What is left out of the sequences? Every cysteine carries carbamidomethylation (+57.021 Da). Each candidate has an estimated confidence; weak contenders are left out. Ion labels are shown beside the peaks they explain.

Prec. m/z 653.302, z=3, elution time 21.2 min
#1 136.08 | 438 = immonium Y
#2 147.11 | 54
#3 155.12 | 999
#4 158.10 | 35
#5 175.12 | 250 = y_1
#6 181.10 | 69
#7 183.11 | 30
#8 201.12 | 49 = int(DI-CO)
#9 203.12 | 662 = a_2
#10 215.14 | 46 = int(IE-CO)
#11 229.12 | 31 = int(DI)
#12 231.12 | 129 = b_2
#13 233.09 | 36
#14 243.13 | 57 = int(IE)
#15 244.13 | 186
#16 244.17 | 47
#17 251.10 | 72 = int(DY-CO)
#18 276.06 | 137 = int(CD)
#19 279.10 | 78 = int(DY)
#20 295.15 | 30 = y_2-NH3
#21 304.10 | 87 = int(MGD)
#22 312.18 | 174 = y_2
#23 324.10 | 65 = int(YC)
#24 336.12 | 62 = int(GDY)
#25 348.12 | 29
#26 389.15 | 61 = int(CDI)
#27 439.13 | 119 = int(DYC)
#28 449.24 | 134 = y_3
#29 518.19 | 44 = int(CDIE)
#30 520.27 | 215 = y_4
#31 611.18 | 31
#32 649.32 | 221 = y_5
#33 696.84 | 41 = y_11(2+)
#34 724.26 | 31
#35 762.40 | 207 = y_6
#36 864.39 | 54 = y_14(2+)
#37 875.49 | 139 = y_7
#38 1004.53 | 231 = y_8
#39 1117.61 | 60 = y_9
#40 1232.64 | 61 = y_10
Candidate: VMGDYCDIEIIEAHHR - 99%
PTMs: only the fixed ones
Formula: C83H128N24O27S2
Share of listed intensity explained: 72%
Bonds covered: 12 of 15
Protein: 4-hydroxy-tetrahydrodipicolinate reductase (dapB, A0AAW4BEL3)
Residues: 142-157
Protein's organism: Vibrio anguillarum
Residues whose order the peaks leave open: V1-M2, G3-Y5

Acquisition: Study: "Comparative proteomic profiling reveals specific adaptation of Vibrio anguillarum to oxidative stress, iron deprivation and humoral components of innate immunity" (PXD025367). The sample was sourced from Vibrio anguillarum. Digestion was done with trypsin. Note that the data were acquired on Q Exactive with HCD fragmentation.